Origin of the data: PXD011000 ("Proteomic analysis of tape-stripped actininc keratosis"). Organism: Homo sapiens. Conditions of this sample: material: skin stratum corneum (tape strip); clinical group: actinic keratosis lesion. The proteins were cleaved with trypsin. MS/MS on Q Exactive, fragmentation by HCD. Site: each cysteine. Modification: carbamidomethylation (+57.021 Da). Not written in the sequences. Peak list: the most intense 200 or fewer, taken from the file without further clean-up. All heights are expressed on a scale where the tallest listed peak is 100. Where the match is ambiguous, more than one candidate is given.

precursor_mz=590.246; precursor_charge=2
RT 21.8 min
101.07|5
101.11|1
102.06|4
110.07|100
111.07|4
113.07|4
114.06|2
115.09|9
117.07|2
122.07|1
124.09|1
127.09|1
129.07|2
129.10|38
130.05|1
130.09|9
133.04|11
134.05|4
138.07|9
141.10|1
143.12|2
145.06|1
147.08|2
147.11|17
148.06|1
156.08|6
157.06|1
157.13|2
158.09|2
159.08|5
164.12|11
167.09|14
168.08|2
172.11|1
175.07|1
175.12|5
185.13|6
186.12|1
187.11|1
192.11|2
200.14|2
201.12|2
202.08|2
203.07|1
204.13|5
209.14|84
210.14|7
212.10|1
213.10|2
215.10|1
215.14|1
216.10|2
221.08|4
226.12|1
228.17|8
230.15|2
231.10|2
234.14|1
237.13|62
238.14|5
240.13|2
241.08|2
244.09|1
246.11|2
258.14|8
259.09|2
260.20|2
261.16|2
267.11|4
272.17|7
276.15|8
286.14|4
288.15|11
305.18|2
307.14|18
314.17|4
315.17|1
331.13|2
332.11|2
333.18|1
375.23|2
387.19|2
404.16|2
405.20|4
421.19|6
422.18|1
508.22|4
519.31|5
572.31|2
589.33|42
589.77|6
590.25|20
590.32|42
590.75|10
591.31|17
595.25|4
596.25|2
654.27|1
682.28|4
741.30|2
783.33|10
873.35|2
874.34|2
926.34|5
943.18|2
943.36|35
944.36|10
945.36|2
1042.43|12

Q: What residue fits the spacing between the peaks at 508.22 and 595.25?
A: The observed gap, 87.03, agrees with the residue mass of serine (S), 87.03.

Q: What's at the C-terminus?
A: The residue is lysine (K).

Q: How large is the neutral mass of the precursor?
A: Subtract 1.00728 from the m/z and multiply the result by 2: 1178.477 Da.

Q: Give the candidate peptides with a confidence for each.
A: HVCTSSSNCK
Match probability: 0.99

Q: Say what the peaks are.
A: 101.11: imm(K), 110.07: imm(H), 111.07: imm(H) isotope, 129.10: y1-H2O, 130.09: y1-NH3, 133.04: imm(C(cam)), 147.08: int SS-CO, 147.11: y1, 157.06: int SS-H2O, 175.07: int SS, 202.08: int SN, 209.14: a2, 210.14: a2 isotope, 237.13: b2, 238.14: b2 isotope, 307.14: y2, 404.16: y3-NH3, 421.19: y3, 508.22: y4, 590.25: parent(2+), 590.75: parent(2+) isotope, 595.25: y5, 654.27: b6-H2O, 682.28: y6, 741.30: b7-H2O, 783.33: y7, 873.35: b8, 926.34: y8-NH3, 943.36: y8, 944.36: y8 isotope, 945.36: y8 2nd isotope, 1042.43: y9

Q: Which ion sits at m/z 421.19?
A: Ion: y3. m/z: 421.19. Corresponds to the last 3 residues (NCK), charge 1+.

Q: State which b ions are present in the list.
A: b2 and b8.

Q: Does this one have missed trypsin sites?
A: No missed cleavages.